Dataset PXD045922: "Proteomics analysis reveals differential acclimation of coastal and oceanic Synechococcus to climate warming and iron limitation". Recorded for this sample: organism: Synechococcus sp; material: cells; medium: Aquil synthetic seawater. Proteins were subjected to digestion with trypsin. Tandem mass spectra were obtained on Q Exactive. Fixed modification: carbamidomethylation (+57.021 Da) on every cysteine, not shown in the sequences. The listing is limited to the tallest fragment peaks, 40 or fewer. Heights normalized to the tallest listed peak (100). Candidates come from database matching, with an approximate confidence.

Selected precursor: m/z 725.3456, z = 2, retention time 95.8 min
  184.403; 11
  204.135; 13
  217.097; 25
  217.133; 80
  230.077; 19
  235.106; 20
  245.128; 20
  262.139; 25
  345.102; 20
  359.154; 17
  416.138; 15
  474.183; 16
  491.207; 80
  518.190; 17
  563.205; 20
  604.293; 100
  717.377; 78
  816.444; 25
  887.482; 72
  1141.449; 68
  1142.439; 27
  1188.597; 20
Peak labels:
  262.139 y2 +DK
  491.207 y4 +ND
  604.293 y5 +I
  717.377 y6 +I
  816.444 y7 +V
  887.482 y8 +A
  563.205 b5
  359.154 y3-H2O
  474.183 y4-NH3
  235.106 a2
  230.077 DN internal
  345.102 DDN internal
  416.138 DDNA internal
Best hit: FDDNAAVIINDDK
Conf.: confident, 99%
Modified residues: none; Calculated mass: 1448.6783 Da; Precursor error: -1.2 ppm; Share of listed intensity explained: 64%; Cleavages seen: 6 of 12; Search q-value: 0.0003; Observed mass: 1448.677 Da